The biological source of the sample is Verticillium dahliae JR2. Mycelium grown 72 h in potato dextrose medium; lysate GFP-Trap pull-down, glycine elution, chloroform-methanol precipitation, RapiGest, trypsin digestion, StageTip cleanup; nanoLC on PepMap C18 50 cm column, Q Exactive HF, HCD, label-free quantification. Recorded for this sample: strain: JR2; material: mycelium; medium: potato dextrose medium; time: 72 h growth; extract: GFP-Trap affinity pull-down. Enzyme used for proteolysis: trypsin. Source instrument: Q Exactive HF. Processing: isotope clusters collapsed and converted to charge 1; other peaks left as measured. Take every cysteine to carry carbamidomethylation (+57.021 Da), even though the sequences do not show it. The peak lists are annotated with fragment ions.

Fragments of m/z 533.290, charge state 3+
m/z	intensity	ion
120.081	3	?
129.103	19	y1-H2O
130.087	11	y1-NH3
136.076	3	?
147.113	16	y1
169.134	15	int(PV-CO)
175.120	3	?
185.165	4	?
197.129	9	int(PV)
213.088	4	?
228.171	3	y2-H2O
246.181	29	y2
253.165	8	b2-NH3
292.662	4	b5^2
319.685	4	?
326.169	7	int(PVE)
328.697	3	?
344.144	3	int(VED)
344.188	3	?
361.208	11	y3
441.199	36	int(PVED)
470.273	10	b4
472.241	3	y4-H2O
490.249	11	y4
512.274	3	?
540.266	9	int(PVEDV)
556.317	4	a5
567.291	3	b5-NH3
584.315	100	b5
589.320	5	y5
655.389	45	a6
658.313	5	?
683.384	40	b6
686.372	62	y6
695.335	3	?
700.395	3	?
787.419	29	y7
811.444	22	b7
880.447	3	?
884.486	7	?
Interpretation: LREANVQTPVEDVK
P(correct): 0.99
Also possible: n/a
Modified residues: none | Chemical formula: C68H116N20O24 | Calculated monoisotopic mass: 1596.8471 Da | Bonds covered: 10 of 13 | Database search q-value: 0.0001